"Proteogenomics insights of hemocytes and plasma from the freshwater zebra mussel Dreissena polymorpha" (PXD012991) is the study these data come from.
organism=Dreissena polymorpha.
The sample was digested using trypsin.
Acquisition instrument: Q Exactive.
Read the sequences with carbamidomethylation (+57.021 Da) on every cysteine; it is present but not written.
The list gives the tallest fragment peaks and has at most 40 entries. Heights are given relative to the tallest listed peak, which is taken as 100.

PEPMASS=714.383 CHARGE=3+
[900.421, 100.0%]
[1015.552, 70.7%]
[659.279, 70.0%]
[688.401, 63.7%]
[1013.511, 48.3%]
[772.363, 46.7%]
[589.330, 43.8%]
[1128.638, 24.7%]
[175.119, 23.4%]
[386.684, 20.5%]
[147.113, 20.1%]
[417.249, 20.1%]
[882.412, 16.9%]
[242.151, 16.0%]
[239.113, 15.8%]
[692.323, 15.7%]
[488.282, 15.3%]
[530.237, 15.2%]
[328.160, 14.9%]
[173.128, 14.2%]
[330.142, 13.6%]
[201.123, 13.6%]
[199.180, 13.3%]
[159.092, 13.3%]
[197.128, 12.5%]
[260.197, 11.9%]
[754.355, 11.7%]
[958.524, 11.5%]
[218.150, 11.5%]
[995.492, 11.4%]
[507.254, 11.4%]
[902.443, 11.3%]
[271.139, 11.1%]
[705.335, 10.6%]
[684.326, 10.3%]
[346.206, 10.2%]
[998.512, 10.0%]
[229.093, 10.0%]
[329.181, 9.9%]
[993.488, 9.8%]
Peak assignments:
  147.113 y(1)
  201.123 y(2)-NH3
  218.150 y(2)
  229.093 internal GGN
  239.113 b(2)
  242.151 internal IQ
  271.139 internal GNV
  328.160 internal GGNV
  329.181 y(3)-NH3
  330.142 b(5)++
  346.206 y(3)
  386.684 b(6)++
  417.249 y(4)
  488.282 y(5)
  507.254 b(8)++
  530.237 b(4)
  589.330 y(6)
  659.279 b(5)
  688.401 y(7)
  754.355 b(6)-H2O
  772.363 b(6)
  882.412 b(7)-H2O
  900.421 b(7)
  958.524 y(10)
  995.492 b(8)-H2O
  1013.511 b(8)
  1015.552 y(11)
  1128.638 y(12)
Match: HTYQEIQIIGGNVVTAAQAK
Posterior probability: 99%
Chemical formula: C94H153N27O30
Matched intensity: 83%
Bond coverage: 15 of 19
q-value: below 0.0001
Protein match: IMP dehydrogenase/GMP reductase domain-containing protein (DPMN_121150, A0A9D4GLV9)
Protein positions: 85-104
Protein's organism: Dreissena polymorpha